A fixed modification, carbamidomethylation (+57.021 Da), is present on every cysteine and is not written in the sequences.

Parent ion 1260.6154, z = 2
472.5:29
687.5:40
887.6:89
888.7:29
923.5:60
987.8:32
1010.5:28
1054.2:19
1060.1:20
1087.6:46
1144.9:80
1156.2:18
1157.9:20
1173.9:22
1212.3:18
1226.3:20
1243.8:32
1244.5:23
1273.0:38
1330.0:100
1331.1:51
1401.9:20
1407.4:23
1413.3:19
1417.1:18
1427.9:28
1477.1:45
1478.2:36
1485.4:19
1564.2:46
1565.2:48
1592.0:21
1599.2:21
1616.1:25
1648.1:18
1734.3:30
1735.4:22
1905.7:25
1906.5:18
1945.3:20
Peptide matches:
- GGSWNNGNGLSFGGAGTVSLGASPSIR (90%)
Precursor error: +0.4 ppm; Matched intensity: 61%; Observed mass: 2519.216 Da; Residues whose order the peaks leave open: G1-N5, N6-N8, G9-L10, G14-A15, T17-V18, S19-L20, G21-S23, P24-R27
Annotated peaks:
mz,ion
472.5,y4
687.5,y7
887.6,y9
888.7,y9 13C
1010.5,y22(2+)
1087.6,y11
1144.9,y12
1173.9,b12-18
1273.0,y14
1330.0,y15
1331.1,y15 13C
1477.1,y16
1478.2,y16 13C
1564.2,y17
1565.2,y17 13C
1616.1,b18-18
1734.3,y19
1735.4,y19 13C

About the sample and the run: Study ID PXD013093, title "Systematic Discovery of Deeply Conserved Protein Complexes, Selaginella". Taxonomy: Selaginella moellendorffii. Recorded for this sample: run type: fraction series; material: green tissue; extract: native protein extract, size exclusion chromatography; fraction: SEC fraction 33. Cleavage enzyme: trypsin. Instrument: Orbitrap Fusion Lumos. MS2 resolution: low (0.5 m/z tolerance).